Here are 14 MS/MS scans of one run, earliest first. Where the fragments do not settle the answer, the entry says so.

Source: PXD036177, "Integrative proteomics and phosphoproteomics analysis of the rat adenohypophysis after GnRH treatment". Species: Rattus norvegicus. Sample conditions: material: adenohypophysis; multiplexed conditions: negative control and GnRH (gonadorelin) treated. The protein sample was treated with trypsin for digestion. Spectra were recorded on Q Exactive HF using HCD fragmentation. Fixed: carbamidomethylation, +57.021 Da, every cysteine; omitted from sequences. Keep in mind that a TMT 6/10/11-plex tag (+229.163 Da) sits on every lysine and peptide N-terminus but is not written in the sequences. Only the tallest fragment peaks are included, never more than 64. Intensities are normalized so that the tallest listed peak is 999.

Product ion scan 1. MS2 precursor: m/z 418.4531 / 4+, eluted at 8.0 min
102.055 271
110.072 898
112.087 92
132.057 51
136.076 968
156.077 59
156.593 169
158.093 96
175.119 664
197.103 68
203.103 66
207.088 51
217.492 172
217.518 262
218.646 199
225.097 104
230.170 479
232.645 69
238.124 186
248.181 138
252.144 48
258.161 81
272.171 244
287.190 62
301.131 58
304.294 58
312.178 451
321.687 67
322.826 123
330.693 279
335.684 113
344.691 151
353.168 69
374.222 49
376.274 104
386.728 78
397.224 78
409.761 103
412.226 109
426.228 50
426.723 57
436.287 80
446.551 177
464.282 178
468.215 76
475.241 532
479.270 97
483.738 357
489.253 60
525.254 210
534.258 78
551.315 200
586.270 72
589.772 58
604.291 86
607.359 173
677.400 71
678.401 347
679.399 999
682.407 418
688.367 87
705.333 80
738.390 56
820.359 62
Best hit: PHSHYDTEYHR (99%)
Theoretical neutral mass: 1669.7800 Da
Protein's organism: Rattus norvegicus
Measured neutral mass: 1669.783 Da
Matched peaks: 175.119 [y1], 312.178 [y2], 156.593 [y2++], 475.241 [y3], 238.124 [y3++], 604.291 [y4], 705.333 [y5], 353.168 [y5++], 820.359 [y6], 464.282 [b2], 232.645 [b2++], 551.315 [b3], 688.367 [b4], 344.691 [b4++], 483.738 [b6++], 322.826 [b6+++], 534.258 [b7++], 158.093 [y1-NH3], 586.270 [y4-H2O], 335.684 [b4-H2O++], 525.254 [b7-H2O++], 589.772 [b8-H2O++], 436.287 [a2], 197.103 [internal HS-CO], 207.088 [internal HS-H2O], 225.097 [internal HS], 301.131 [internal HY], 102.055 [immonium E], 110.072 [immonium H], 112.087 [immonium R-NH3], 136.076 [immonium Y], 230.170 [cleaved tag]

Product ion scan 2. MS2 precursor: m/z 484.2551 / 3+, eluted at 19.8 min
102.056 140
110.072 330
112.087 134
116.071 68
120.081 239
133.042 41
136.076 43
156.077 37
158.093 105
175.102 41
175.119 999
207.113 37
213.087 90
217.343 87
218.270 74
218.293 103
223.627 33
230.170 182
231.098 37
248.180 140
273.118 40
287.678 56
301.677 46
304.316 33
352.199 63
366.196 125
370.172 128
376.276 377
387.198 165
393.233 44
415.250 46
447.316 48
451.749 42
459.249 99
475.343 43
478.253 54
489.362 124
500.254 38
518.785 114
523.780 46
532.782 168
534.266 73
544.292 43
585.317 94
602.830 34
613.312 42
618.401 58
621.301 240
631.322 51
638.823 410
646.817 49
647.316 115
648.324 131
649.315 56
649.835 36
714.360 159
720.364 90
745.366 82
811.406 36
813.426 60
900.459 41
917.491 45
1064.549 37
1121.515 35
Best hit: SREEVSFPDR (99%)
Theoretical neutral mass: 1449.7415 Da
Protein's organism: Rattus norvegicus
Measured neutral mass: 1449.743 Da
Termini: one end was not made by the enzyme
Matched peaks: 175.119 [y1], 387.198 [y3], 534.266 [y4], 621.301 [y5], 720.364 [y6], 301.677 [b3++], 366.196 [b4++], 917.491 [b6], 459.249 [b6++], 1064.549 [b7], 532.782 [b7++], 638.823 [b9++], 158.093 [y1-NH3], 273.118 [y2-NH3], 370.172 [y3-NH3], 585.317 [b3-NH3], 714.360 [b4-NH3], 813.426 [b5-NH3], 900.459 [b6-NH3], 523.780 [b7-H2O++], 478.253 [precursor-H2O+++], 213.087 [internal PD], 102.056 [immonium E], 112.087 [immonium R-NH3], 120.081 [immonium F], 230.170 [cleaved tag]

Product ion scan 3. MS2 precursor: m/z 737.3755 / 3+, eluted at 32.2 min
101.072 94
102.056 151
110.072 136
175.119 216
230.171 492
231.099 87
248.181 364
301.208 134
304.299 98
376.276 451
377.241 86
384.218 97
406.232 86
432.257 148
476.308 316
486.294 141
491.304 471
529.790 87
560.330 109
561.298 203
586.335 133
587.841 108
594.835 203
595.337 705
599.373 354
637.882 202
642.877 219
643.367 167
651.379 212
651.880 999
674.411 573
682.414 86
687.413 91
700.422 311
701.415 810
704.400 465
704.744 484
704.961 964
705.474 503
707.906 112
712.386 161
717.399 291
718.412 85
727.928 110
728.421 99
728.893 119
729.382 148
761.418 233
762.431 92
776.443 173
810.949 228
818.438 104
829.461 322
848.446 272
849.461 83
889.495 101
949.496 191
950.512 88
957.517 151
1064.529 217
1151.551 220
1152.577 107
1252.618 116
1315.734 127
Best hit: AQGLTEQTSDTSSLESVAR with an M+1 precursor (99%)
Theoretical neutral mass: 2208.1073 Da
Protein's organism: Rattus norvegicus
Measured neutral mass: 2209.105 Da (M+1 peak)
Matched peaks: 175.119 [y1], 432.257 [y4], 561.298 [y5], 761.418 [y7], 848.446 [y8], 949.496 [y9], 1064.529 [y10], 1151.551 [y11], 1252.618 [y12], 301.208 [b1], 486.294 [b3], 599.373 [b4], 700.422 [b5], 829.461 [b6], 957.517 [b7], 682.414 [b5-H2O], 101.072 [immonium Q], 102.056 [immonium E], 230.171 [cleaved tag]

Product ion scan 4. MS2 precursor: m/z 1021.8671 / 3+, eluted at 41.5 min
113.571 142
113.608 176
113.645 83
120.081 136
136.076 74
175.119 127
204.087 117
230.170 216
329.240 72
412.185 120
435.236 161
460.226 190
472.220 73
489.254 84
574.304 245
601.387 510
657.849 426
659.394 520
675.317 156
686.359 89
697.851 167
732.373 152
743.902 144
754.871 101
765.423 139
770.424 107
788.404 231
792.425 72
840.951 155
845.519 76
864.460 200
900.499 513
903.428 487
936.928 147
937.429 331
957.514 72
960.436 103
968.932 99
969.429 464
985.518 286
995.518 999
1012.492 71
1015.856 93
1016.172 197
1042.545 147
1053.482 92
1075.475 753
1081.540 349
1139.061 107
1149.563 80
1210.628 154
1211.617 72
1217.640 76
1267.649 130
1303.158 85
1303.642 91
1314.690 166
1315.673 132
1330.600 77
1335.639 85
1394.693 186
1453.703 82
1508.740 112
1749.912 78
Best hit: GSDGSVGPVGPAGPIGSAGPP(+15.99)GFP(+15.99)GAP(+15.99)GP(+15.99)K (40%)
Measured neutral mass: 3062.579 Da
Matched peaks: 659.394 [y4], 900.499 [y7], 1217.640 [y10], 1314.690 [y11], 657.849 [y11++], 686.359 [y12++], 489.254 [b3], 732.373 [b6], 985.518 [b9], 1042.545 [b10], 1210.628 [b12], 1267.649 [b13], 1749.912 [b19], 770.424 [y6-NH3], 1015.856 [precursor-H2O+++], 412.185 [internal P(+15.99)GAP(+15.99)G], 120.081 [immonium F], 230.170 [cleaved tag]

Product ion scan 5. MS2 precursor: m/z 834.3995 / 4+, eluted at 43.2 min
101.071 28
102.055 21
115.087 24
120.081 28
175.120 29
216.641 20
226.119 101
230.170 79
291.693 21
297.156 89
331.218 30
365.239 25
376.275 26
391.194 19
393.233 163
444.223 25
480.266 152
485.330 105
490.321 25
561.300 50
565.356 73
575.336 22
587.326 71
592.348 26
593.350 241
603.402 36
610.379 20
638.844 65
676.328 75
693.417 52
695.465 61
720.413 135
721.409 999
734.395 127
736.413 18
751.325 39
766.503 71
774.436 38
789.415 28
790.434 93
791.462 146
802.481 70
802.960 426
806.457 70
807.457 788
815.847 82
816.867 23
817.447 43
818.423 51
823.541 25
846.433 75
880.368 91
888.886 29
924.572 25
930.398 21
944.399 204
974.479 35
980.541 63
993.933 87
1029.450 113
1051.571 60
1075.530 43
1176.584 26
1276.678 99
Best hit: TPSGGSEETHCEEEQVAPQAFVFGQNLR with an M+1 precursor (99%)
Theoretical neutral mass: 3332.5571 Da
Measured neutral mass: 3333.569 Da (M+1 peak)
Matched peaks: 175.120 [y1], 587.326 [y5], 734.395 [y6], 980.541 [y8], 1051.571 [y9], 1276.678 [y11], 638.844 [y11++], 331.218 [b1], 751.325 [b12++], 815.847 [b13++], 880.368 [b14++], 944.399 [b15++], 993.933 [b16++], 1029.450 [b17++], 297.156 [internal APQ], 444.223 [internal PQAF], 101.071 [immonium Q], 102.055 [immonium E], 120.081 [immonium F], 230.170 [cleaved tag]

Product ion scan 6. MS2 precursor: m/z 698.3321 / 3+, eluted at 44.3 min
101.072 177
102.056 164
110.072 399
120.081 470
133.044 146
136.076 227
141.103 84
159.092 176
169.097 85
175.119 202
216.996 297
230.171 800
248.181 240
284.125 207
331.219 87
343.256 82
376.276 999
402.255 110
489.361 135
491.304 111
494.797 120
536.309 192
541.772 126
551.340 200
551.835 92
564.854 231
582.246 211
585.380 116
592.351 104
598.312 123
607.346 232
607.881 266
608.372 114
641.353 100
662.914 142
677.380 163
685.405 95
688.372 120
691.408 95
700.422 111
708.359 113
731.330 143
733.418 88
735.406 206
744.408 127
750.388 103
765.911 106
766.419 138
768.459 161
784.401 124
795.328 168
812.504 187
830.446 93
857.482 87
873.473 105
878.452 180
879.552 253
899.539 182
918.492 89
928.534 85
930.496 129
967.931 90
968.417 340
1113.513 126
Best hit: no peptide assigned
Measured neutral mass: 2091.974 Da

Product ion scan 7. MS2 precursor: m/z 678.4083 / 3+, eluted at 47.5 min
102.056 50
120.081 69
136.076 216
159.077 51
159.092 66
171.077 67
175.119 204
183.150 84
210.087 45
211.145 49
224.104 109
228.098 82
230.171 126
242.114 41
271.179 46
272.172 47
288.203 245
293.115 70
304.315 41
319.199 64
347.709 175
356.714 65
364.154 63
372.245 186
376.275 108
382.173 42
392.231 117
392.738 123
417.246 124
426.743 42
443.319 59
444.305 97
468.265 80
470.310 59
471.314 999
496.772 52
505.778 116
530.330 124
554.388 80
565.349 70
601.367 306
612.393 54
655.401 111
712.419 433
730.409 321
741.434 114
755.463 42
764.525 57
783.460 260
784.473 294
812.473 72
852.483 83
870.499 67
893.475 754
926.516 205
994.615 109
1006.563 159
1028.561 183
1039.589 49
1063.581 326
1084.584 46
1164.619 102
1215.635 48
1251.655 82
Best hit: TIPAEANIPIPVKPD (75%)
Measured neutral mass: 2032.203 Da
Matched peaks: 784.473 [y5], 392.738 [y5++], 994.615 [y7], 444.305 [b2], 612.393 [b4], 741.434 [b5], 812.473 [b6], 926.516 [b7], 1039.589 [b8], 102.056 [immonium E], 230.171 [cleaved tag]

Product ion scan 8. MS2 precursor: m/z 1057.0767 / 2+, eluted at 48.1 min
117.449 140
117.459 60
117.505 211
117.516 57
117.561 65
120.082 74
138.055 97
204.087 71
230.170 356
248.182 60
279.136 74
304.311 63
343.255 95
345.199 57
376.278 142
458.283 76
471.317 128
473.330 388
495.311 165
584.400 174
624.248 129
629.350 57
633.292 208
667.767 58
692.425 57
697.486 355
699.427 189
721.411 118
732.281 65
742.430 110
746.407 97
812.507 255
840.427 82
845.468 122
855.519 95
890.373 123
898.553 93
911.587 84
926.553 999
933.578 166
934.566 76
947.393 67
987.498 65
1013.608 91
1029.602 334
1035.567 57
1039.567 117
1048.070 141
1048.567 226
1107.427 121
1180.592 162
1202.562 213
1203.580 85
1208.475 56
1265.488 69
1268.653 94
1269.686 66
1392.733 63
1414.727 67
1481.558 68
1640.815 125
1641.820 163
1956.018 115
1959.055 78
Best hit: GMNTLVGYDLVPEPK with a sodium ion in place of a proton (+21.982 Da) (unlocalised) (90%)
Protein's organism: Rattus norvegicus
Measured neutral mass: 2112.139 Da
Matched peaks: 376.278 [y1], 473.330 [y2], 699.427 [y4], 911.587 [y6], 1048.567 [y7], 1268.653 [y9], 746.407 [b5], 845.468 [b6], 1202.562 [b9], 1414.727 [b11], 1640.815 [b13], 1048.070 [precursor-H2O++], 230.170 [cleaved tag], 1641.820 [b13 iso1]

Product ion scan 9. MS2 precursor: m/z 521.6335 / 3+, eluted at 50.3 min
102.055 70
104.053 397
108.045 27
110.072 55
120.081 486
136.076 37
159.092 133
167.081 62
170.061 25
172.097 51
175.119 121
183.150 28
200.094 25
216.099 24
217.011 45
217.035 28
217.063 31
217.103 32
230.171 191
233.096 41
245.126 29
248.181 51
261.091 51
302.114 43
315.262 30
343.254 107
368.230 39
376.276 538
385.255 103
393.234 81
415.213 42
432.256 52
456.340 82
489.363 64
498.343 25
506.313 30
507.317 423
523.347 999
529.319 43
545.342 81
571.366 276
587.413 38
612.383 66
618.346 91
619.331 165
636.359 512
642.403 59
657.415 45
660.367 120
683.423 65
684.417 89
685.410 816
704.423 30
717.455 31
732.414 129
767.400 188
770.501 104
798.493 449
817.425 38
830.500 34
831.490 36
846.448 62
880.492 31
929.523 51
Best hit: YPELFANLPIR with an M+1 precursor (80%) or YPELFAN(+0.98)LPIR (5%)
Protein's organism: Rattus norvegicus
Measured neutral mass: 1561.879 Da (M+1 peak)
Matched peaks (first sequence): 175.119 [y1], 385.255 [y3], 498.343 [y4], 612.383 [y5], 683.423 [y6], 393.234 [b1], 619.331 [b3], 732.414 [b4], 368.230 [y3-NH3], 704.423 [a4], 102.055 [immonium E], 120.081 [immonium F], 136.076 [immonium Y], 230.171 [cleaved tag]

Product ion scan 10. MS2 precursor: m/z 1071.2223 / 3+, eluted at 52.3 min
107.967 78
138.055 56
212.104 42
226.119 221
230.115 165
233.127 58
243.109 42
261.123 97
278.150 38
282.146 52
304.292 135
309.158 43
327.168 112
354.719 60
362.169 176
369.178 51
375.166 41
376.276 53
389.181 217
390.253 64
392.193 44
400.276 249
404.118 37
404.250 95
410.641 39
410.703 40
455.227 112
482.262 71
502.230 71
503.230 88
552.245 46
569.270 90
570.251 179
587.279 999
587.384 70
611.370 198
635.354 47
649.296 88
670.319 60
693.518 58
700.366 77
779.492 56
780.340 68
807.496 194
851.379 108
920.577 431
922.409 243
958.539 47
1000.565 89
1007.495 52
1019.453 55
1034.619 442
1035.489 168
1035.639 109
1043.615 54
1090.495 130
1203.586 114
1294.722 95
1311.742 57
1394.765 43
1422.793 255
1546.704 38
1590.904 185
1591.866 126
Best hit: AVPNPVINPYQPAPPSGYFMAAIPQTQN (90%)
Theoretical neutral mass: 3210.6375 Da
Protein's organism: Rattus norvegicus
Measured neutral mass: 3210.645 Da
Termini: one end was not made by the enzyme
Matched peaks: 261.123 [y2], 362.169 [y3], 587.279 [y5], 700.366 [y6], 400.276 [b2], 611.370 [b4], 807.496 [b6], 920.577 [b7], 1034.619 [b8], 1294.722 [b10], 1422.793 [b11], 1590.904 [b13], 243.109 [y2-H2O], 569.270 [y5-H2O], 570.251 [y5-NH3], 212.104 [internal PN], 226.119 [internal QP], 230.115 [internal QT], 282.146 [internal PPS], 309.158 [internal PNP], 327.168 [internal PQT], 375.166 [internal NPY], 389.181 [internal PYQ], 455.227 [internal PQTQ], 502.230 [internal PPSGY], 552.245 [internal PSGYF], 635.354 [internal PNPVIN], 649.296 [internal PPSGYF]

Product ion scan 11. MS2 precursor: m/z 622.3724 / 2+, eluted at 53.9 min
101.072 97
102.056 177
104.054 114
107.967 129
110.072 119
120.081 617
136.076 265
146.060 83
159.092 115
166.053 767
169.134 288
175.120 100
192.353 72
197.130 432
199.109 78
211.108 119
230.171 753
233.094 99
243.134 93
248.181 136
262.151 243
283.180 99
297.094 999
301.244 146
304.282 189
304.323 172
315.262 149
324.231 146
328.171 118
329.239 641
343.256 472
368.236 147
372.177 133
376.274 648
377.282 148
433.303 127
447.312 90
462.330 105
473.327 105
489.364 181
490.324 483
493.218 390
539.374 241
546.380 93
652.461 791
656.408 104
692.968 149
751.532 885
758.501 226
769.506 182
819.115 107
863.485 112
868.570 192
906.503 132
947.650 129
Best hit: VPIIVPVMM(+15.99) (95%)
Theoretical neutral mass: 1242.7283 Da
Protein's organism: Rattus norvegicus
Measured neutral mass: 1242.730 Da
Termini: one end was not made by the enzyme
Matched peaks: 166.053 [y1], 297.094 [y2], 493.218 [y4], 329.239 [b1], 539.374 [b3], 652.461 [b4], 751.532 [b5], 947.650 [b7], 102.056 [y1-CH4SO], 233.094 [y2-CH4SO], 301.244 [a1], 324.231 [internal PII], 328.171 [internal PVM], 104.054 [immonium M], 230.171 [cleaved tag]

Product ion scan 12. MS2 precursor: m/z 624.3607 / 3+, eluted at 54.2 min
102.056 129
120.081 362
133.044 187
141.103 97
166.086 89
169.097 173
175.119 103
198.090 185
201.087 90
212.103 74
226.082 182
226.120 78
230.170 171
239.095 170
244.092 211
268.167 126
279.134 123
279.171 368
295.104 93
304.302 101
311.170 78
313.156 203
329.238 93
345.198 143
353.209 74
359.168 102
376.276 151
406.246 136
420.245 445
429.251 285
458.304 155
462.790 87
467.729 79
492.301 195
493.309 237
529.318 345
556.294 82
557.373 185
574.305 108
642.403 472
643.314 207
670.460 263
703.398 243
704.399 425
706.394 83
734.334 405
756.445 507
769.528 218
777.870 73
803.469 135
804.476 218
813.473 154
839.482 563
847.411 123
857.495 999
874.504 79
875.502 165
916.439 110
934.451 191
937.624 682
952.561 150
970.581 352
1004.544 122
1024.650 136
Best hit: N(+0.98)AGTCLSPAVIVGLLR (99%)
Theoretical neutral mass: 1870.0549 Da
Protein's organism: Rattus norvegicus
Measured neutral mass: 1870.060 Da
Matched peaks: 175.119 [y1], 458.304 [y4], 557.373 [y5], 670.460 [y6], 769.528 [y7], 937.624 [y9], 1024.650 [y10], 345.198 [b1], 574.305 [b4], 734.334 [b5], 847.411 [b6], 934.451 [b7], 556.294 [b4-H2O], 916.439 [b7-H2O], 268.167 [internal PAV], 133.044 [immonium C(cam)], 230.170 [cleaved tag]

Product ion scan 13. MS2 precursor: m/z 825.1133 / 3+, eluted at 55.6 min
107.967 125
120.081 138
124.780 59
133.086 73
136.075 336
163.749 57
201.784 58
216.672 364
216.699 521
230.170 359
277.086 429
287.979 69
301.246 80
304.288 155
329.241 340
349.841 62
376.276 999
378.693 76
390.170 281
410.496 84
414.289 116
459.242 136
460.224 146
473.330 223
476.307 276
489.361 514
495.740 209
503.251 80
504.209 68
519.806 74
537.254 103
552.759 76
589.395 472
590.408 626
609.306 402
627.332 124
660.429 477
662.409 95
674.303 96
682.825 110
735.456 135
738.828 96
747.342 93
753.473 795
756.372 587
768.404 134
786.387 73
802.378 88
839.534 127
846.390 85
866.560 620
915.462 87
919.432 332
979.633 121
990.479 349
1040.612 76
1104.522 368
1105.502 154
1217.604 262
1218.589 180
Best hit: DNPAEYANLM(+15.99)EILYTLK with an M+1 precursor (99%)
Theoretical neutral mass: 2471.3024 Da
Protein's organism: Rattus norvegicus
Measured neutral mass: 2472.318 Da (M+1 peak)
Matched peaks: 376.276 [y1], 489.361 [y2], 590.408 [y3], 753.473 [y4], 866.560 [y5], 979.633 [y6], 459.242 [b2], 627.332 [b4], 756.372 [b5], 919.432 [b6], 990.479 [b7], 1104.522 [b8], 1217.604 [b9], 735.456 [y4-H2O], 277.086 [internal M(+15.99)E], 390.170 [internal LM(+15.99)E], 503.251 [internal LM(+15.99)EI], 136.075 [immonium Y], 230.170 [cleaved tag]

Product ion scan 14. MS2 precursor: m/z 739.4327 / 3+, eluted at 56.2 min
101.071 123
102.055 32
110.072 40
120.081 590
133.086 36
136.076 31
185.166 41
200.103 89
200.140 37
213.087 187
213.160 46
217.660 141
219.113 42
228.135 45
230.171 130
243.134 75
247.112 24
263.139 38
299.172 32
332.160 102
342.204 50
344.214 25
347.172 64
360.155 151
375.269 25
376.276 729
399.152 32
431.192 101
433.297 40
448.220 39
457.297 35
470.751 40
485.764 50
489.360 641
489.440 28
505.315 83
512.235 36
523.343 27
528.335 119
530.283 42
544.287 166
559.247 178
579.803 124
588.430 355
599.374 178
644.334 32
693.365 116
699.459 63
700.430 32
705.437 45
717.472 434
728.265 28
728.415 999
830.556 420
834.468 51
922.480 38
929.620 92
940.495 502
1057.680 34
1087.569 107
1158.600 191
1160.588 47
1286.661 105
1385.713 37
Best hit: NLAAEPDFAQVLEVLK with an M+1 precursor (99%)
Theoretical neutral mass: 2214.2666 Da
Protein's organism: Rattus norvegicus
Measured neutral mass: 2215.276 Da (M+1 peak)
Matched peaks: 376.276 [y1], 489.360 [y2], 588.430 [y3], 717.472 [y4], 830.556 [y5], 929.620 [y6], 1057.680 [y7], 344.214 [b1], 457.297 [b2], 528.335 [b3], 599.374 [b4], 728.415 [b5], 940.495 [b7], 1087.569 [b8], 1158.600 [b9], 1286.661 [b10], 699.459 [y4-H2O], 922.480 [b7-H2O], 185.166 [internal VL-CO], 200.103 [internal AQ], 200.140 [internal QV-CO], 213.087 [internal PD], 213.160 [internal VL], 219.113 [internal FA], 228.135 [internal QV], 243.134 [internal LE], 299.172 [internal AQV], 342.204 [internal VLE], 347.172 [internal FAQ], 360.155 [internal PDF], 431.192 [internal PDFA], 101.071 [immonium Q], 102.055 [immonium E], 120.081 [immonium F], 230.171 [cleaved tag]